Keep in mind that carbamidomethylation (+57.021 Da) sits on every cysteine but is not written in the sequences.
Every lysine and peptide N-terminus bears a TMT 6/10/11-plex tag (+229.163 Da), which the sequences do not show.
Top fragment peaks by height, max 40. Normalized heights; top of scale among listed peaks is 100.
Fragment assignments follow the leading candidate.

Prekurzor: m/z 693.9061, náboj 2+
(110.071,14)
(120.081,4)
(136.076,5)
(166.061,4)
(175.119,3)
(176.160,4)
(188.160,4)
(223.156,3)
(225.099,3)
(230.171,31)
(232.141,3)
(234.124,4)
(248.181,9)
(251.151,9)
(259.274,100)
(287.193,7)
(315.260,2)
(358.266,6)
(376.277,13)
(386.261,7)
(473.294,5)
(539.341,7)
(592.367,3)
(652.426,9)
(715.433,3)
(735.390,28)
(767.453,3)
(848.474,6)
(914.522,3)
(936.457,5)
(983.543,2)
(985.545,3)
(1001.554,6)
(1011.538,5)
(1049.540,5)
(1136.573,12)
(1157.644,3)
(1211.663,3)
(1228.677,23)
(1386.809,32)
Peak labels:
376.277 y1 +K
539.341 y2 +Y
652.426 y3 +L
767.453 y4 +D
914.522 y5 +F
1001.554 y6 +S
287.193 b1 +G
386.261 b2 +V
473.294 b3 +S
735.390 b5 +FD
848.474 b6 +L
1011.538 b7 +Y
983.543 y6-H2O
358.266 a2
1386.809 precursor
120.081 Imm-F
136.076 Imm-Y
230.171 intact tag
Candidates, best first:
  GVSFDLYK (0.99)
Modified residues: only the fixed ones
Formula: C60[13C]8H105N11[15N]2O17
Precursor error: +1.2 ppm
Intensity explained: 45%
Bond coverage: 7 of 7
Protein: Dipeptide transport ATP-binding protein DppD (dppD, P26905)
Protein positions: 26-33

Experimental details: In terms of species, the sample is from Bacillus subtilis PY79. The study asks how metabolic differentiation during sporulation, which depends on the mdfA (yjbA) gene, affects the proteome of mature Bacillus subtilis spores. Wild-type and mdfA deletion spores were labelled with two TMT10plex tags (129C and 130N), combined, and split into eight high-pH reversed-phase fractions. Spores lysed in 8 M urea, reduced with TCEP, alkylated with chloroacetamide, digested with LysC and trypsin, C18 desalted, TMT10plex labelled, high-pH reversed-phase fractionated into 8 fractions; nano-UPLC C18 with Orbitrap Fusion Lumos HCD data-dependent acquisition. The sample: strain: PY79; material: mature spores; extract: high pH reversed-phase peptide fraction; fraction: 5. The digesting enzyme was trypsin.